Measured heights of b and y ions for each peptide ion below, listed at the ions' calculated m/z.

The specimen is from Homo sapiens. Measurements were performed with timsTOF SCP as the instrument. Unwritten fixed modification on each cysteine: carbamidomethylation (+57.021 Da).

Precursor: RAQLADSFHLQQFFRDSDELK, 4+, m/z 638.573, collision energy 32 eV
260.197; 68% "y2"
356.204; 62% "b3"
389.239; 60% "y3"
469.288; 40% "b4"
513.759; 79% "b9++"
540.325; 37% "b5"
570.301; 94% "b10++"
578.785; 44% "y9++"
634.331; 100% "b11++"
642.815; 71% "y10++"
655.352; 58% "b6"
698.360; 46% "b12++"
706.325; 41% "y6"
706.844; 91% "y11++"
742.384; 81% "b7"
763.386; 68% "y12++"
831.915; 52% "y13++"
862.427; 26% "y7"
889.453; 42% "b8"
905.450; 70% "y14++"
1009.495; 68% "y8"
1098.540; 42% "y18++"
1146.543; 79% "b19++"
1525.765; 31% "y12"

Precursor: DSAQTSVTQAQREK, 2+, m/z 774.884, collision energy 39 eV
274.103; 71% "b3"
402.162; 89% "b4"
432.257; 96% "y3"
503.210; 90% "b5"
560.315; 69% "y4"
590.242; 43% "b6"
631.352; 100% "y5"
689.310; 61% "b7"
759.411; 22% "y6"
790.358; 47% "b8"
860.458; 34% "y7"
959.527; 49% "y8"
1046.559; 45% "y9"

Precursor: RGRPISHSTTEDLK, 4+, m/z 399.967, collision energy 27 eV
260.197; 38% "y2"
290.688; 66% "b5++"
334.204; 54% "b6++"
375.224; 5% "y3"
402.733; 80% "b7++"
446.249; 100% "b8++"
467.284; 65% "b4"
496.773; 59% "b9++"
504.266; 49% "y4"
547.297; 61% "b10++"
580.368; 26% "b5"
605.314; 65% "y5"
611.818; 44% "b11++"
667.400; 49% "b6"
669.331; 65% "b12++"
793.394; 35% "y7"

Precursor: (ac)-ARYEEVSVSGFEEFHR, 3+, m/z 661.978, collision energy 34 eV
270.156; 17% "b2"
312.178; 36% "y2"
346.156; 31% "b5++"
359.169; 31% "y5++"
395.690; 35% "b6++"
432.704; 52% "y6++"
433.219; 20% "b3"
439.206; 57% "b7++"
459.246; 35% "y3"
461.214; 33% "y7++"
488.740; 31% "b8++"
504.730; 100% "y8++"
532.256; 18% "b9++"
554.265; 43% "y9++"
560.767; 24% "b10++"
562.262; 56% "b4"
588.289; 88% "y4"
597.781; 84% "y10++"
647.315; 29% "y11++"
691.305; 95% "b5"
711.836; 37% "y12++"
717.331; 61% "y5"
763.344; 7% "b13++"
790.373; 65% "b6"
864.400; 45% "y6"
877.405; 86% "b7"
905.408; 13% "b15++"
921.421; 37% "y7"
976.473; 30% "b8"
1008.453; 61% "y8"
1063.505; 17% "b9"
1107.522; 28% "y9"
1120.527; 27% "b10"
1194.554; 17% "y10"

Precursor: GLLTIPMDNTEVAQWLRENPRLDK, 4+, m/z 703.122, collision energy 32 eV
284.197; 74% "b3"
385.245; 72% "b4"
498.329; 49% "b5"
663.867; 78% "y10++"
877.471; 100% "y14++"
985.016; 75% "y16++"
1042.530; 86% "y17++"

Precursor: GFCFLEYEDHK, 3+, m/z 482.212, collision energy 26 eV
399.199; 100% "y3"
467.219; 85% "y7++"
528.241; 67% "y4"
620.769; 51% "y9++"
691.305; 41% "y5"
820.347; 14% "y6"
933.431; 34% "y7"
1080.500; 53% "y8"